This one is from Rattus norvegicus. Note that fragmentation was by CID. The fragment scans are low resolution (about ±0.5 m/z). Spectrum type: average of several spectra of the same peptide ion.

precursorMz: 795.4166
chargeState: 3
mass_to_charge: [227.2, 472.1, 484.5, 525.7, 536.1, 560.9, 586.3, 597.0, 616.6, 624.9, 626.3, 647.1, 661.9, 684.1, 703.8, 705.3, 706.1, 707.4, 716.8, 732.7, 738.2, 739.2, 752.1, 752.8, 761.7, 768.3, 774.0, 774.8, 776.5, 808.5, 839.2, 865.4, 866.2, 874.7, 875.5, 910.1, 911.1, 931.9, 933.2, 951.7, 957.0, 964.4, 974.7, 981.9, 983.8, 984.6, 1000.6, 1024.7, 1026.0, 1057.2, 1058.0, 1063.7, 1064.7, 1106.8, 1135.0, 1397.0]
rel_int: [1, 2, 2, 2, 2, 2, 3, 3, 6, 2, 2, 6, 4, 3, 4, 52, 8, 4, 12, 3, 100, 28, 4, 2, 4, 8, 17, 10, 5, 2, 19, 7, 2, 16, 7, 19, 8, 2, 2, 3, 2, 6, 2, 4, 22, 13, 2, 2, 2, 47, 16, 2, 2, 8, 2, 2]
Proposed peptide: TAVM(ox)M(ox)AASLALTGAVVAHAYYLK
Match confidence: 0.99
Runners-up: -
Monoisotopic mass: 2383.2280 Da
Share of listed intensity explained: 61%
Peaks accounted for: y4 at 586.3; y12++ at 647.1; y20+++ at 705.3; y21+++ at 738.2; y6-H2O at 776.5; y16++ at 839.2; y7 at 865.4; y17++ at 874.7; y18++ at 910.1; y8 at 964.4; y19-H2O++ at 974.7; y19++ at 983.8; y20++ at 1057.2; y9 at 1063.7; y9 M+1 at 1064.7; y21++ at 1106.8